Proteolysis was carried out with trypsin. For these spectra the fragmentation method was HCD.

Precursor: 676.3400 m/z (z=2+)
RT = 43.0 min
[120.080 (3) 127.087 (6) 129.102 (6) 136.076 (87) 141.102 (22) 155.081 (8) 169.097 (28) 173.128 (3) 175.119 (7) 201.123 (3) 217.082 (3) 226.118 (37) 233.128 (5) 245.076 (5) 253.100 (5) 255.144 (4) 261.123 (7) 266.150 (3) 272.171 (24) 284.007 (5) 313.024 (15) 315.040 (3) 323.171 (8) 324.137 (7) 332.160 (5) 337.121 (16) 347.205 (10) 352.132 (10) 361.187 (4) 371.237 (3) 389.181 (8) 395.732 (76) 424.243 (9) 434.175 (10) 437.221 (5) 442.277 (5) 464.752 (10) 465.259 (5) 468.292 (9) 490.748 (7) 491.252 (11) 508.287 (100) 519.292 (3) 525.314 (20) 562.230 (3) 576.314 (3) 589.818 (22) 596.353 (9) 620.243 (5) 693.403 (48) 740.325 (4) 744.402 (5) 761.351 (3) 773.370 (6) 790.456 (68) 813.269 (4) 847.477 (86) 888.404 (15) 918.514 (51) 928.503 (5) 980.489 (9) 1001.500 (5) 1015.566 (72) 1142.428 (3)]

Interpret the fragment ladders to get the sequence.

A neutral mass of 1350.665 Da follows from the precursor at m/z 676.3400 with charge 2+.

Stepping through the y ions from the C-terminus, beginning from water plus a proton (19.018):
y1 175.119: +156.101 = R
y2 272.171: +97.052 = P
y3 371.237: +99.066 = V
y4 468.292: +97.055 = P
y5 525.314: +57.022 = G
y6 596.353: +71.039 = A
y7 693.403: +97.050 = P
y8 790.456: +97.053 = P
y9 847.477: +57.021 = G
y10 918.514: +71.037 = A
y11 1015.566: +97.052 = P
Step from the final y ion to the whole peptide (MH+): 336.11 = residues left unassigned

The b series goes from the N-terminus, and its starting value is a proton (1.007):
b? 337.121: +336.114 = residues left unassigned
b? 434.175: +97.054 = P
b? 562.230: +128.055 = a gap that may be Q, or A + G (this step gives no order)

The steps fix <336.114>PAGPPAGPVPR, where a mass stands for residues that they leave open.

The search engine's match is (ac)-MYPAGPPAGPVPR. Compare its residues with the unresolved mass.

- (ac)-MY: calculated 336.114, observed 336.114
Peptide mass: 1350.675 Da (calculated).

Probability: 0.90
Interpreted peaks: {"127.087": "int. GP-CO", "136.076": "Imm-Y", "141.102": "int. PA-CO", "155.081": "int. GP", "169.097": "int. PA", "175.119": "y1", "226.118": "int. PAG", "233.128": "int. YP-CO", "255.144": "y2-NH3", "261.123": "int. YP", "266.150": "int. PPA", "272.171": "y2", "323.171": "int. PAGP", "332.160": "int. YPA", "337.121": "b2", "347.205": "y7++", "371.237": "y3", "389.181": "int. YPAG", "395.732": "y8++", "424.243": "y9++", "434.175": "b3", "468.292": "y4", "508.287": "y11++", "519.292": "int. PPAGPV", "525.314": "y5", "562.230": "b5", "589.818": "y12++", "596.353": "y6", "693.403": "y7", "790.456": "y8", "847.477": "y9", "918.514": "y10", "1015.566": "y11"}